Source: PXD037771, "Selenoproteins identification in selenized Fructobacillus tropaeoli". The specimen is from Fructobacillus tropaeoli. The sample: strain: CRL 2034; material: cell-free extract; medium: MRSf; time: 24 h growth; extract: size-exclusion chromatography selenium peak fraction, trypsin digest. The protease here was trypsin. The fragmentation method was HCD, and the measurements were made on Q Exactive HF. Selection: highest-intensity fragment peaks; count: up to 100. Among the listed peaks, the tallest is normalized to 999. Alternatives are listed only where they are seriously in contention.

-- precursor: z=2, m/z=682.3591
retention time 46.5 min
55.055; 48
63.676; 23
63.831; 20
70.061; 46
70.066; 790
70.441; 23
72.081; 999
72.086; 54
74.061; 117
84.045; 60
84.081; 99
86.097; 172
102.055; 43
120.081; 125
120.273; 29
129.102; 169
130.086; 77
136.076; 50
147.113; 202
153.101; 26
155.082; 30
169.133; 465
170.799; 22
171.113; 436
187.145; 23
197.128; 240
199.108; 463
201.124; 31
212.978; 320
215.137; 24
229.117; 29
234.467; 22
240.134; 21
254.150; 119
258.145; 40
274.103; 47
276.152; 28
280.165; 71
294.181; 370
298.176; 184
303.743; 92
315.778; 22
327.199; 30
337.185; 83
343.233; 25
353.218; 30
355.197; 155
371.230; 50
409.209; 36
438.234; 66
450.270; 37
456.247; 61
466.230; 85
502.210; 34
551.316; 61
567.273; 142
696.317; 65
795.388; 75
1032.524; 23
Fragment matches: {"147.113": "y1 +K", "294.181": "y2 +F", "409.209": "y3 +D", "466.230": "y4 +G", "567.273": "y5 +T", "696.317": "y6 +E", "795.388": "y7 +V", "199.108": "b2 +TP", "298.176": "b3 +V", "355.197": "b4 +G", "456.247": "b5 +T", "129.102": "y1-H2O", "130.086": "y1-NH3", "280.165": "b3-H2O", "337.185": "b4-H2O", "438.234": "b5-H2O", "551.316": "b6-H2O", "74.061": "a1", "171.113": "a2", "169.133": "int. PV-CO", "187.145": "int. TI-CO", "197.128": "int. PV", "201.124": "int. VE-CO", "215.137": "int. TI", "229.117": "int. VE", "240.134": "int. VGT-H2O", "254.150": "int. PVG", "258.145": "int. VGT", "274.103": "int. TGD", "371.230": "int. VGTI", "70.066": "imm(P)", "72.081": "imm(V)", "84.045": "imm(E-H2O)", "84.081": "imm(K-NH3)", "86.097": "imm(L/I)", "102.055": "imm(E)", "120.081": "imm(F)"}
Proposed sequence: TPVGTIVETGDFK (secure)
Theoretical neutral mass: 1362.7031 Da
Error: +0.4 ppm
Matched intensity: 86%
Bonds covered: 11 of 12
Protein: Ribonuclease J (rnj, A0ABM9MYS1)
Protein positions: 156-168
Species: Fructobacillus tropaeoli
Observed mass: 1362.704 Da
Residues the ladder does not order: T1-P2